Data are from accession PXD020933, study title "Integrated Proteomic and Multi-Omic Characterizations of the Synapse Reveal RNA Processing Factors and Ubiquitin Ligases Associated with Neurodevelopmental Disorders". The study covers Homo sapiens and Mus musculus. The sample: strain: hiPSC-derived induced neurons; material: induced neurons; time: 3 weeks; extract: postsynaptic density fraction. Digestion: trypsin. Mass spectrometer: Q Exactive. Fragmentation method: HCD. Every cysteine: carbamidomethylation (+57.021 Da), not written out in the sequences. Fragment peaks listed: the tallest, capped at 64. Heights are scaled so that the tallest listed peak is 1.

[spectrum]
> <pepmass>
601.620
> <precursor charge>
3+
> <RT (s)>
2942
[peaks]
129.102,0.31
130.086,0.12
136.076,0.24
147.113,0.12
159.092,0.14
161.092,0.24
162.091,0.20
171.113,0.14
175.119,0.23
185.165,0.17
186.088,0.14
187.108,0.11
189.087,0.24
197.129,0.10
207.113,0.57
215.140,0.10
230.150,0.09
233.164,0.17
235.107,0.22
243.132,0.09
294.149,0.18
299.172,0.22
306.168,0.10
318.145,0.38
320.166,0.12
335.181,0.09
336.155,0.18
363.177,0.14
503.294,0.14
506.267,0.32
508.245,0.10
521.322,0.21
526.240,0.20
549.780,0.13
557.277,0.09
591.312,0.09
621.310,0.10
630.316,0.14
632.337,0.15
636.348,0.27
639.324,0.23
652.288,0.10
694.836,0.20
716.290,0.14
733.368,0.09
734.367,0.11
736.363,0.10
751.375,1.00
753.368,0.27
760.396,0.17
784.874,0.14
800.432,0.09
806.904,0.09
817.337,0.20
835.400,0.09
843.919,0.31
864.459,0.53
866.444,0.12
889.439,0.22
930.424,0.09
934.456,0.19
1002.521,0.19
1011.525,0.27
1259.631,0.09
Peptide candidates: {"FSPGAHYLLTGSYDM(ox)K": 0.90}
Calculated mass: 1801.8345 Da; Share of listed intensity explained: 20%; Measured neutral mass: 1801.838 Da
Fragment annotation: [(129.102, "y1-H2O"), (130.086, "y1-NH3"), (136.076, "immonium Y"), (147.113, "y1"), (207.113, "a2"), (230.150, "y2-CH4SO"), (235.107, "b2"), (294.149, "y2"), (716.290, "y6"), (784.874, "y14^2"), (817.337, "y7"), (930.424, "y8")]
Further peaks fit a co-eluting peptide: IGQLEEQLEQEAKER [z=3] - b2 171.113, y1 175.119, b3 299.172, y4 503.294, y5 632.337, y6 760.396, y7 889.439, y8 1002.521